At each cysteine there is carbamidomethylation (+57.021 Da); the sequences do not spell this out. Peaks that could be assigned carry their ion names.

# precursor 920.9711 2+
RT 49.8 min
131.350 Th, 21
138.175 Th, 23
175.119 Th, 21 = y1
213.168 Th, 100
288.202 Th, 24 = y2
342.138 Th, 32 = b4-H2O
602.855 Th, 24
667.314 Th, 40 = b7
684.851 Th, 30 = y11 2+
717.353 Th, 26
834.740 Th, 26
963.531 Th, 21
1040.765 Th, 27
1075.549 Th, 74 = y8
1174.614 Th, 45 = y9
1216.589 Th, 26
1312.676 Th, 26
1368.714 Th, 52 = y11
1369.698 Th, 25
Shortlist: {"SNSALGHVNCTIK(ac)ELR": "90%"}
Calculated mass: 1839.9261 Da
Mass error: +0.8 ppm
Explained intensity: 48%
Backbone bonds with an ion: 5 of 15
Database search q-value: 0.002
Residues the ladder does not order: S1-L5, G6-H7, N9-E14

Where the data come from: Derived from Homo sapiens. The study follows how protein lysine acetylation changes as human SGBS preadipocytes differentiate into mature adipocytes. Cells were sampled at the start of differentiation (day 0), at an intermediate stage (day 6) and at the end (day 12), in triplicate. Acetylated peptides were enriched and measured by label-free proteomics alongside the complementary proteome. Enzymatic digestion was performed using trypsin. Mass spectrometer: Q Exactive HF.